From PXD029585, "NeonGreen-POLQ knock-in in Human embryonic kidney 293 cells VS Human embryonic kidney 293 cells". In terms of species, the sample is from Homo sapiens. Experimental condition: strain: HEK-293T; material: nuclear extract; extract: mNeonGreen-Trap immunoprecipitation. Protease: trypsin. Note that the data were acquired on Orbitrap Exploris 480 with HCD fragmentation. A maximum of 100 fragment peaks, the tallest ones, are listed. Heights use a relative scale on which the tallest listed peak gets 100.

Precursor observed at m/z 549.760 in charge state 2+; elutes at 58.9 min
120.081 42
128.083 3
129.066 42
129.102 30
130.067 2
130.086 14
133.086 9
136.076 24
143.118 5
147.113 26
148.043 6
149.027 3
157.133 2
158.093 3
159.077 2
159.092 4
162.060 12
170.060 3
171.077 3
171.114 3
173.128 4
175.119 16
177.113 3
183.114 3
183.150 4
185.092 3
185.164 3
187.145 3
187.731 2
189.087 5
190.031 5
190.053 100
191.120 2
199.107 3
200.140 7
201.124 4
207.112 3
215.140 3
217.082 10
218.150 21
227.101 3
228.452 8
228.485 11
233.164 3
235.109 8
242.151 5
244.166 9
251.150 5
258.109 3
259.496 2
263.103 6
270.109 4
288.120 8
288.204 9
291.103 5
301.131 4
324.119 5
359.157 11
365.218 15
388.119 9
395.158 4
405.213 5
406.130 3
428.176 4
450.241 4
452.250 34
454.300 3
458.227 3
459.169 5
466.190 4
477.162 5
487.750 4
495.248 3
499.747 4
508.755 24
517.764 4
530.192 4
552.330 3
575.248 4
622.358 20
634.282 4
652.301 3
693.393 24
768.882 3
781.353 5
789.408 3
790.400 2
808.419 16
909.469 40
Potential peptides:
1. [Acetyl]-M[Oxidation]TDAAVSFAK, 99%
Molecular formula: C47H75N11O17S; Explained intensity: 63%; Bonds covered: 8 of 9; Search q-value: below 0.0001; From protein: ADP/ATP translocase 2 (SLC25A5, P05141); Residues: 1-10; Taxon: Homo sapiens; Neutral mass: 1097.505 Da; Order not shown by the fragments: A5-V6
Peaks accounted for: 120.081: immonium F, 129.102: y1-H2O, 130.086: y1-NH3, 143.118: internal-AV-CO, 147.113: y1, 162.060: a1, 171.114: internal-AV, 189.087: internal-TD-CO, 190.053: b1, 200.140: y2-H2O, 201.124: y2-NH3, 207.112: internal-SF-CO, 217.082: internal-TD, 218.150: y2, 227.101: b2-CH4SO, 235.109: internal-SF, 242.151: internal-AAV, 258.109: internal-DAA, 263.103: a2, 270.109: internal-TDA-H2O, 288.120: internal-TDA, 291.103: b2, 359.157: internal-TDAA, 365.218: y3, 388.119: b3-H2O, 405.213: internal-AVSF, 406.130: b3, 452.250: y4, 477.162: b4, 517.764: p-CH4SO++, 530.192: b5-H2O, 622.358: y6, 693.393: y7, 790.400: y8-H2O, 808.419: y8, 909.469: y9